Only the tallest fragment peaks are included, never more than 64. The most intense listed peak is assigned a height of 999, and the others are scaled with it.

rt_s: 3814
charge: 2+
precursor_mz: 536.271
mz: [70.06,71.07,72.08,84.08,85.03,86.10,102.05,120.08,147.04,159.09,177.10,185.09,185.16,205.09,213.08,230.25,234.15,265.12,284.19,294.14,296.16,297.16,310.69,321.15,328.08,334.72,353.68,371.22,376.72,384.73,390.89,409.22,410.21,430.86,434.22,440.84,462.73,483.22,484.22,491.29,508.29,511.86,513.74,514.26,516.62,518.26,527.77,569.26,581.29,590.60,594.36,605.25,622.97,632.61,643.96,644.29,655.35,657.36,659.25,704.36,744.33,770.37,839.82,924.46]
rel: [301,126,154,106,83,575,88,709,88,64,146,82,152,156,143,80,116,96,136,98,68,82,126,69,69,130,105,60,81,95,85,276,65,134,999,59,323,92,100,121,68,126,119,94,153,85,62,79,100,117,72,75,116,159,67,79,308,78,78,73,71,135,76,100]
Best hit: FGPDFVAYR
Match probability: 90%
Elemental formula: C52H70N12O13
Backbone bonds with an ion: 6 of 8
From protein: Magnesium transport protein CorA (corA, I3R5G2)
Organism: Haloferax mediterranei
Precursor neutral mass: 1070.527 Da
Stretches of unproven order: A7-R9
Peaks accounted for:
70.06  P immonium
72.08  V immonium
120.08  F immonium
177.10  a2
205.09  b2
321.15  y2-NH3
409.22  y3
434.22  y7^2
462.73  y8^2
508.29  y4
655.35  y5
770.37  y6
924.46  y8

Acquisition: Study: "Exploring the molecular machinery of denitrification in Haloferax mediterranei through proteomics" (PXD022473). The sample under study is from Haloferax mediterranei ATCC 33500. Recorded for this sample: strain: R-4 (ATCC 33500); material: membrane fraction (detergent micelles); genotype: wild type; treatment: anaerobic with 50 mM nitrate (denitrifying); time: 6 days anaerobic incubation; medium: 20% salt water with 0.5% yeast extract; extract: Triton X-100 solubilised membrane proteins; method: reversed-phase peptide LC, positive ESI QTOF, Auto MS/MS. Enzymatic digestion was performed using trypsin. Fragmentation by CID.